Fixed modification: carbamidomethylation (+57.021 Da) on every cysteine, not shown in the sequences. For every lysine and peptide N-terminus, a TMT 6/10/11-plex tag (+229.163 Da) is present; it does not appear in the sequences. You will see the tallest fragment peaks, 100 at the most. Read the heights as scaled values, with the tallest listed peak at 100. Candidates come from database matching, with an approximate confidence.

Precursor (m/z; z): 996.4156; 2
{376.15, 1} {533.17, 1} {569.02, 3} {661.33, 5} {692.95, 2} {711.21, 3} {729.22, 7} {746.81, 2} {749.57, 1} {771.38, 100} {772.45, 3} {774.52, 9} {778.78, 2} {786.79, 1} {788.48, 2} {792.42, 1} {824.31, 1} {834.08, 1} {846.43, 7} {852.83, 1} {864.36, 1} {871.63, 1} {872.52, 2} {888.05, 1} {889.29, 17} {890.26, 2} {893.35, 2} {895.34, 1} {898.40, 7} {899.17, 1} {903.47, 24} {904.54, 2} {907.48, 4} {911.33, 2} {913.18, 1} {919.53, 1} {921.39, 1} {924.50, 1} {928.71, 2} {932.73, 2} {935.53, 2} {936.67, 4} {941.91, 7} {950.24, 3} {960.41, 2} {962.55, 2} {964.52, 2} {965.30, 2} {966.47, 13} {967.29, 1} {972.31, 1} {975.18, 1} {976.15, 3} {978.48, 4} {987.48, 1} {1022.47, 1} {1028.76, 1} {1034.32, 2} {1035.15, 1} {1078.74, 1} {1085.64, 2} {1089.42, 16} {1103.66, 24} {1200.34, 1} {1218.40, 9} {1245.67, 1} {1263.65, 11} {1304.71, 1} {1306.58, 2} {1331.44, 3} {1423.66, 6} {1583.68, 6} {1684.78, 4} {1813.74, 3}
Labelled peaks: 661.33: b4, 711.21: y5-H2O, 729.22: y5, 774.52: b5, 889.29: y6, 890.26: y6 M+1, 903.47: b6, 904.54: b6 M+1, 1085.64: b8-H2O, 1089.42: y8, 1103.66: b8, 1218.40: y9, 1263.65: b9, 1331.44: y10, 1423.66: b10, 1583.68: b11, 1684.78: b12, 1813.74: b13
Proposed sequence: TCGLLESLCCCTEC
Confidence in the match: firm, 99%
Modifications: only the fixed ones; Elemental formula: C74[13C]4H131N20[15N]O29S5; Theoretical neutral mass: 1990.8130 Da; Precursor error: +1.8 ppm; Explained intensity: 41%; Source protein: E3 ubiquitin-protein ligase UBR5 (UBR5, O95071); Location: 1198-1211; Order not fixed by the main ion series: T1-L4, S7-L8

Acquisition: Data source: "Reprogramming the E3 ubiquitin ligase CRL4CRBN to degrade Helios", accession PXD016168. Origin (species): Homo sapiens. The sample: run type: fraction series; strain: Jurkat; material: cells; health: T-cell acute lymphoblastic leukemia cell line; time: 4 hours; tmt channels: vehicle (DMSO) x3, ALV1 1 µM, ALV2 1 µM; fraction: 8. Protease: trypsin. Spectra were recorded on Orbitrap Fusion Lumos using CID fragmentation. Fragments were measured at unit resolution, so match them within 0.5 m/z.